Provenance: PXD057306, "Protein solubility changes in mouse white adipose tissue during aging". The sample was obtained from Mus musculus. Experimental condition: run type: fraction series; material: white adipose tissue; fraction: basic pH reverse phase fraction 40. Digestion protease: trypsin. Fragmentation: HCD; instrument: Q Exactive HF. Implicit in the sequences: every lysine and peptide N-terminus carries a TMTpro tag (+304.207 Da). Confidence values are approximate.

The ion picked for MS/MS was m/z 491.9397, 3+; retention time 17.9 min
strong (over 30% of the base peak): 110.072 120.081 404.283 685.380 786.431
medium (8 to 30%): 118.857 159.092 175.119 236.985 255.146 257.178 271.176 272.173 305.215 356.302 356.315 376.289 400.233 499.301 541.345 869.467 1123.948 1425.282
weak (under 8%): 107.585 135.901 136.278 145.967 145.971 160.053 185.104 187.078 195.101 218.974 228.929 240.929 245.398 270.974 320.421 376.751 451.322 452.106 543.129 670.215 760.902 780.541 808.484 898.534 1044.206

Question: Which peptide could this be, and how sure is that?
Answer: {"VHM(+15.99)TWVQPR": "99%"}

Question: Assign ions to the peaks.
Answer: {"175.119": "y1", "272.173": "y2", "400.233": "y3", "499.301": "y4", "685.380": "y5", "786.431": "y6", "404.283": "b1", "541.345": "b2", "271.176": "b2(2+)", "255.146": "y2-17", "869.467": "y7-64", "376.289": "a1", "110.072": "H immonium", "159.092": "W immonium", "305.215": "whole tag"}

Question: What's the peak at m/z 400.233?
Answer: m/z 400.233 is due to y3, that is, the last 3 residues (QPR), charge 1+.

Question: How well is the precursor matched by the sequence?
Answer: That is an error of +6.1 ppm, since the calculated m/z is 491.9367.